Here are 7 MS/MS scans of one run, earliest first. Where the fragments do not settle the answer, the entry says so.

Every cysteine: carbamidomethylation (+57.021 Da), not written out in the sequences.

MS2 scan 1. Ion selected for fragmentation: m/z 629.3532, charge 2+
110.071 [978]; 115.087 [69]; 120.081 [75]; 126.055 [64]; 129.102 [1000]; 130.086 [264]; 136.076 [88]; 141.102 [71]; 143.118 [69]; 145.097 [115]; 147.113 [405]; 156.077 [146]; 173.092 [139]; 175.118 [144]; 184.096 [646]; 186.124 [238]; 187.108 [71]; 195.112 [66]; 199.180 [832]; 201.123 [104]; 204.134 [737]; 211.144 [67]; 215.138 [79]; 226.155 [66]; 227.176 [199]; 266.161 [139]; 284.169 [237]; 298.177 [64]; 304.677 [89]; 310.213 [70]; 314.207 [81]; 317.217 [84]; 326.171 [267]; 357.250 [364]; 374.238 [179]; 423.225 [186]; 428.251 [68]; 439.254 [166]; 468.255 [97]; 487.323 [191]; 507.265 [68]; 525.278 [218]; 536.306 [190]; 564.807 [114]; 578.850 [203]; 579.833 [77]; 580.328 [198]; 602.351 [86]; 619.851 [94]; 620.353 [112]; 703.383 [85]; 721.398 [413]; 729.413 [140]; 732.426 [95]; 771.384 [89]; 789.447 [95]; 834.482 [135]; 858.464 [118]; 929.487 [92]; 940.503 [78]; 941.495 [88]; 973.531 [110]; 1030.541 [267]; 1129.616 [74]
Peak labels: [(147.113, "y1"), (357.250, "y3"), (729.413, "y6"), (858.464, "y7"), (929.487, "y8"), (1030.541, "y9"), (227.176, "b2"), (129.102, "y1-H2O"), (130.086, "y1-NH3"), (507.265, "y9-NH3^2"), (310.213, "b3-H2O"), (199.180, "a2"), (619.851, "precursor-H2O^2"), (439.254, "int(K[+100.0160]PL)"), (620.353, "precursor-H2O^2 M+1")]
Interpretation: IITAESGK[+100.0160]PLK selected as M+1 (prob. 90%)
Calculated monoisotopic mass: 1255.7024 Da
Cleavages seen: 6 of 10

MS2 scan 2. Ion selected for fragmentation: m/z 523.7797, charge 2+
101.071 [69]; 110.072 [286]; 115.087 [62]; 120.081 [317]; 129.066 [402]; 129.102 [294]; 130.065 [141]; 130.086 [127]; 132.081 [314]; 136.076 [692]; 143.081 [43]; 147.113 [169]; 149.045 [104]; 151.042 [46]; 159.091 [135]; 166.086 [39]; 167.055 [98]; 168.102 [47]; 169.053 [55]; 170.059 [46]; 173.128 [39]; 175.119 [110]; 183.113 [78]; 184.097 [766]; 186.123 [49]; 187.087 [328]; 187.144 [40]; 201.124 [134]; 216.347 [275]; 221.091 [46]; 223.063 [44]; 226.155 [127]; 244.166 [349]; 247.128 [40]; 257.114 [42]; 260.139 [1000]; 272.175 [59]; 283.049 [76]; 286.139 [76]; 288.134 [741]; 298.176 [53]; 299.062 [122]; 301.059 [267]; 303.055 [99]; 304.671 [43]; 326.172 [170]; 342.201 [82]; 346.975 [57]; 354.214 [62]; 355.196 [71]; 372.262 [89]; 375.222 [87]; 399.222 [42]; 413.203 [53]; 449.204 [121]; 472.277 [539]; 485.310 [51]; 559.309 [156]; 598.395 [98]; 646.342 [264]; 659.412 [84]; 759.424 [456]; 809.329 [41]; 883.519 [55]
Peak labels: [(147.113, "y1"), (375.222, "y2"), (472.277, "y3"), (559.309, "y4"), (646.342, "y5"), (759.424, "y6"), (288.134, "b2"), (129.102, "y1-H2O"), (130.086, "y1-NH3"), (260.139, "a2"), (413.203, "int(SPK[+100.0160])"), (159.091, "imm(W)")]
Interpretation: TWLSSPK[+100.0160]K (prob. 90%)
Calculated monoisotopic mass: 1045.5444 Da
Cleavages seen: 6 of 7

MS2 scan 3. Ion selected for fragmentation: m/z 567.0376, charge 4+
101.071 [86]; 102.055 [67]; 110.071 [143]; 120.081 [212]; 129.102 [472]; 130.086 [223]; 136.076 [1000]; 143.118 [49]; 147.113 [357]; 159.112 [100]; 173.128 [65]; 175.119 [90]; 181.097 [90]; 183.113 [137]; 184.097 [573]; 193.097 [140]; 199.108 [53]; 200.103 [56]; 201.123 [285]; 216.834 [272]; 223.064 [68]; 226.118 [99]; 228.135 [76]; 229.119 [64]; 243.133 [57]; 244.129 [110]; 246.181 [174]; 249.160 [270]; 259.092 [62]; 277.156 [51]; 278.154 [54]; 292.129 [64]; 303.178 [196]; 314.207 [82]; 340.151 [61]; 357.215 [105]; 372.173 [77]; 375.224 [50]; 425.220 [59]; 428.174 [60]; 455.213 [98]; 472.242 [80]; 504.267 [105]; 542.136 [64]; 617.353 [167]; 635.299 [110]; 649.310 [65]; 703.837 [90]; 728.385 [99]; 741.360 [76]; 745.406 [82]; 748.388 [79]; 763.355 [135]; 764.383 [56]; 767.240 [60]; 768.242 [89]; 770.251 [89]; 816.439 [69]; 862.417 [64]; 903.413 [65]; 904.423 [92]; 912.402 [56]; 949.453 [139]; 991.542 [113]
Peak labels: [(147.113, "y1"), (278.154, "y2"), (425.220, "y3"), (649.310, "y5"), (763.355, "y6"), (862.417, "y7"), (949.453, "y8"), (277.156, "b2"), (748.388, "b6"), (129.102, "y1-H2O"), (130.086, "y1-NH3"), (249.160, "a2"), (357.215, "int(DKI)"), (455.213, "int(PEK[+100.0160])"), (472.242, "int(DKID)"), (102.055, "imm(E)"), (110.071, "imm(H)"), (120.081, "imm(F)"), (136.076, "imm(Y)")]
Interpretation: LYDKIDPEK[+100.0160]LSVNSHFMK selected as M+1 (prob. 80%) or LYDK[+100.0160]IDPEKLSVNSHFMK selected as M+1 (prob. 10%)

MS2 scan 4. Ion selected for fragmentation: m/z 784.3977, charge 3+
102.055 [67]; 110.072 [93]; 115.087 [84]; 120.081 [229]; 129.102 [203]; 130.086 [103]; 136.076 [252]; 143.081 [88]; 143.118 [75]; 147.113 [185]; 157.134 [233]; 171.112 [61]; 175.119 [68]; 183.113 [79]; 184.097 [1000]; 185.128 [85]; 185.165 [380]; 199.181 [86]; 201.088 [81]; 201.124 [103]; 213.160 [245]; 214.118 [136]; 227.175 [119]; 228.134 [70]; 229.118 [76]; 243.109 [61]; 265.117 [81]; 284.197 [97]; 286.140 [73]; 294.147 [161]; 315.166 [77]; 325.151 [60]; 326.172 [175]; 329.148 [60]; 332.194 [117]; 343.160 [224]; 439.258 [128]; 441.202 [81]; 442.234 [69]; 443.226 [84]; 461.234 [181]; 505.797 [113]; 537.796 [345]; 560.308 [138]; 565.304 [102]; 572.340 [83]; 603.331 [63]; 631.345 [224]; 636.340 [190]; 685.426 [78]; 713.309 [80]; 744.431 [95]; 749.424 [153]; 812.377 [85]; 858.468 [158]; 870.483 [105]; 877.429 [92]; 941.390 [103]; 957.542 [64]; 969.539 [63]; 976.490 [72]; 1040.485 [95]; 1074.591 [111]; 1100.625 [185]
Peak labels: [(147.113, "y1"), (332.194, "y3"), (461.234, "y4"), (560.308, "y5"), (631.345, "y6"), (744.431, "y7"), (858.468, "y8"), (957.542, "y9"), (213.160, "b2"), (284.197, "b3"), (129.102, "y1-H2O"), (130.086, "y1-NH3"), (201.124, "y2-NH3"), (315.166, "y3-NH3"), (443.226, "y4-H2O"), (185.165, "a2"), (325.151, "int(EVN-H2O)"), (343.160, "int(EVN)"), (102.055, "imm(E)"), (120.081, "imm(F)")]
Interpretation: VIATFACSGEK[+100.0160]EVNLAVENAK selected as M+1 (prob. 90%)
Calculated monoisotopic mass: 2349.1522 Da
Cleavages seen: 10 of 20

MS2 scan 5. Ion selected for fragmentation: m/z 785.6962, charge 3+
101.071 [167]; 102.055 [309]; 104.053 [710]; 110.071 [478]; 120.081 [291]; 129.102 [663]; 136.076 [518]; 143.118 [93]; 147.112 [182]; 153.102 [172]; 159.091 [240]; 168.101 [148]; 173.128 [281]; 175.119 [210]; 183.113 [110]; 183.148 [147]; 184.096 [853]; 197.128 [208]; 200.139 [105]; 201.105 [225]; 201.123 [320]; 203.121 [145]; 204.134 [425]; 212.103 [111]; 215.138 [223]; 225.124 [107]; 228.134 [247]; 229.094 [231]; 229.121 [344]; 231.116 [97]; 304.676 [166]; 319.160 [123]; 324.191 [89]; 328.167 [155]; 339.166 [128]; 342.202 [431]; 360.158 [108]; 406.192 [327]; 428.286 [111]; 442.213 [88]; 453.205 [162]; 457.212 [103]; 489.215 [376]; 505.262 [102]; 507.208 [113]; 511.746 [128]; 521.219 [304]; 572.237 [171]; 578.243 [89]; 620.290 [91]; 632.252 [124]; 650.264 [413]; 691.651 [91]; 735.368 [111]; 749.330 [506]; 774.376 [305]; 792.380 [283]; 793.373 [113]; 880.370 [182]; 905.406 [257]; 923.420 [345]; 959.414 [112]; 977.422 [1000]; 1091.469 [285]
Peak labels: [(147.112, "y1"), (204.134, "y2"), (319.160, "y3"), (406.192, "y4"), (521.219, "y5"), (650.264, "y6"), (749.330, "y7"), (880.370, "y8"), (977.422, "y9"), (489.215, "y9^2"), (1091.469, "y10"), (342.202, "b2"), (505.262, "b3"), (620.290, "b4"), (792.380, "b6"), (923.420, "b7"), (511.746, "b8^2"), (129.102, "y1-H2O"), (632.252, "y6-H2O"), (959.414, "y9-H2O"), (324.191, "b2-H2O"), (905.406, "b7-H2O"), (453.205, "b7-H2O^2"), (200.139, "int(IN-CO)"), (203.121, "int(MV-CO)"), (212.103, "int(NP)"), (228.134, "int(IN)"), (231.116, "int(MV)"), (328.167, "int(PMV)"), (360.158, "int(MVE)"), (442.213, "int(NPMV)"), (457.212, "int(PMVE)"), (507.208, "int(K[+100.0160]YD)"), (572.237, "int(PMVED)"), (578.243, "int(K[+100.0160]YDA)"), (102.055, "imm(E)"), (104.053, "imm(M)"), (136.076, "imm(Y)")]
Interpretation: LK[+100.0160]YDATMVEINPMVEDSDGK (prob. 90%)
Calculated monoisotopic mass: 2354.0658 Da
Cleavages seen: 16 of 19

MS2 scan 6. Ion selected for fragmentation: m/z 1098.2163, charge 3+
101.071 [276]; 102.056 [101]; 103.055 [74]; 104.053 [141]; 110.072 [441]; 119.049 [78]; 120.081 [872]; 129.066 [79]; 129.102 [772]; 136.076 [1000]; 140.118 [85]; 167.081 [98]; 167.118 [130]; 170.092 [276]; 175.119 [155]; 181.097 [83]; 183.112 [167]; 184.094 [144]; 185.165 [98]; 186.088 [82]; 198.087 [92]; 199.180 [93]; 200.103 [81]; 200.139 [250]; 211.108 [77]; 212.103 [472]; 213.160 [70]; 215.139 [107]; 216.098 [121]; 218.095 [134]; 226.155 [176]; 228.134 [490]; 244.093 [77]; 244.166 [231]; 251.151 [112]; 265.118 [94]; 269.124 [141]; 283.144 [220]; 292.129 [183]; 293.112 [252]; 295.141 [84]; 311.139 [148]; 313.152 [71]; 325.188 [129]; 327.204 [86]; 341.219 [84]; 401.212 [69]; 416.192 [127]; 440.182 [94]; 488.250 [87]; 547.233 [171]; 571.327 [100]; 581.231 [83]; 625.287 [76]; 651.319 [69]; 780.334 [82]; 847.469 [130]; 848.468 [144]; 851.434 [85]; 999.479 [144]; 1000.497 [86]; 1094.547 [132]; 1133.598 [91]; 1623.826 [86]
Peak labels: [(175.119, "y1"), (401.212, "y3"), (488.250, "y4"), (651.319, "y5"), (851.434, "y7"), (1094.547, "y10"), (1623.826, "y15"), (293.112, "b2"), (265.118, "a2"), (102.056, "imm(E)"), (104.053, "imm(M)"), (110.072, "imm(H)"), (120.081, "imm(F)"), (136.076, "imm(Y)")]
Interpretation: YEMHPLGVK[+100.0160]VSVVEPGN[+0.9840]FIAATSLYSPER selected as M+1 (prob. 35%) or YEMHPLGVK[+100.0160]VSVVEPGNFIAATSLYSPER selected as M+2 (prob. 5%)

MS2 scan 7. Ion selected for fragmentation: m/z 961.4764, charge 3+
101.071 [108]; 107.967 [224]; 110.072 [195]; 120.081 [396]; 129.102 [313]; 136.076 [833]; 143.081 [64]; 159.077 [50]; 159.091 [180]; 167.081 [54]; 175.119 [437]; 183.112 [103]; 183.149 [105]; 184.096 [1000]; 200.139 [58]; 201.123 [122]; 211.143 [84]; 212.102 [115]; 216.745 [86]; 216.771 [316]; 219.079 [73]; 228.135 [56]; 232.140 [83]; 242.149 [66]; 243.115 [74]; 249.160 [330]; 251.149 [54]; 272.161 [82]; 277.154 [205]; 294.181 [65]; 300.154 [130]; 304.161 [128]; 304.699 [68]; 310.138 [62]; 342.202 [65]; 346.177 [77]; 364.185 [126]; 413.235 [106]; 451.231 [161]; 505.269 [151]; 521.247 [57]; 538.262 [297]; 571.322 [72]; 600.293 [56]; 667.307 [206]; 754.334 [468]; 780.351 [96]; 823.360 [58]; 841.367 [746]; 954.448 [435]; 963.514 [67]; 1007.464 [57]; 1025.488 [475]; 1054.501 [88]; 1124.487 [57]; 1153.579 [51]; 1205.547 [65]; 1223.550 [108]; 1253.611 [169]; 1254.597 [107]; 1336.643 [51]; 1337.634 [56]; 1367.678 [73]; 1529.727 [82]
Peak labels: [(175.119, "y1"), (304.161, "y2"), (451.231, "y3"), (538.262, "y4"), (667.307, "y5"), (754.334, "y6"), (841.367, "y7"), (954.448, "y8"), (1025.488, "y9"), (1253.611, "y10"), (1529.727, "y12"), (277.154, "b2"), (364.185, "b3"), (823.360, "y7-H2O"), (1007.464, "y9-H2O"), (346.177, "b3-H2O"), (249.160, "a2"), (159.077, "int(GT)"), (183.112, "int(LS-H2O)"), (201.123, "int(LS)"), (272.161, "int(ALS)"), (300.154, "int(K[+100.0160]A)"), (342.202, "int(LK[+100.0160])"), (120.081, "imm(F)"), (136.076, "imm(Y)")]
Interpretation: LYSM[+15.9949]EGVGTDAVIYLK[+100.0160]ALSSESFER selected as M+1 (prob. 90%)
Calculated monoisotopic mass: 2880.3739 Da
Cleavages seen: 13 of 24

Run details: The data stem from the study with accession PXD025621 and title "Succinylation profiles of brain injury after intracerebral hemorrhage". The specimen is from Mus musculus. Conditions of this sample: strain: C57BL/6; material: brain tissue; treatment: sham (saline injection); time: 3 days after surgery; extract: succinyllysine-enriched peptides. Peptides were produced with trypsin as the protease. Recorded with HCD fragmentation (instrument: Q Exactive HF).